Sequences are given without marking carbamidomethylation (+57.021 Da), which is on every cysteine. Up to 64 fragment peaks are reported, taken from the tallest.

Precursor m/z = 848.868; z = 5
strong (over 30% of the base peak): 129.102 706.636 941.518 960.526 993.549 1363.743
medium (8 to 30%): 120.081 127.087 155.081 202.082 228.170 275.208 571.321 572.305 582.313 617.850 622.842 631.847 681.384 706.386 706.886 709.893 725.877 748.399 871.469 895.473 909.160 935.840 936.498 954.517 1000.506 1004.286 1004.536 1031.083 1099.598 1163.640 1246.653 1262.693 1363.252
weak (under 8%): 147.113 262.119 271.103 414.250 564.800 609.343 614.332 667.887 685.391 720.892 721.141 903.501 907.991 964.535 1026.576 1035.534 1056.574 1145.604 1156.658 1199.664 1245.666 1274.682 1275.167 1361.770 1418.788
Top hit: VKWKVFNSSSVVGPPETSLHTVVQGRGELIIFGGLMDKK - strong, 90%
Elemental formula: C193H311N51O54S; Theoretical neutral mass: 4239.2878 Da; Share of listed intensity explained: 67%; Species: Homo sapiens; Neutral mass: 4239.304 Da
Assigned peaks:
- 147.113: y1
- 275.208: y2
- 748.399: y7
- 895.473: y8
- 1363.743: y12
- 1031.083: y19²⁺
- 1099.598: y20²⁺
- 1199.664: y22²⁺
- 1363.252: y25²⁺
- 909.160: y25³⁺
- 941.518: y26³⁺
- 960.526: y27³⁺
- 993.549: y28³⁺
- 1026.576: y29³⁺
- 228.170: b2
- 414.250: b3
- 1163.640: b10
- 582.313: b10²⁺
- 1262.693: b11
- 631.847: b11²⁺
- 1361.770: b12
- 681.384: b12²⁺
- 1418.788: b13
- 709.893: b13²⁺
- 871.469: b16²⁺
- 129.102: y1-H2O
- 609.343: y11-NH3²⁺
- 1145.604: b10-H2O
- 1245.666: b11-NH3
- 622.842: b11-H2O²⁺
- 127.087: int. GP-CO
- 155.081: int. GP
- 202.082: int. NS
- 262.119: int. FN
- 120.081: F immonium

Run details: Sample: Homo sapiens. Peptides were produced with trypsin as the protease. How were the ions fragmented? By HCD.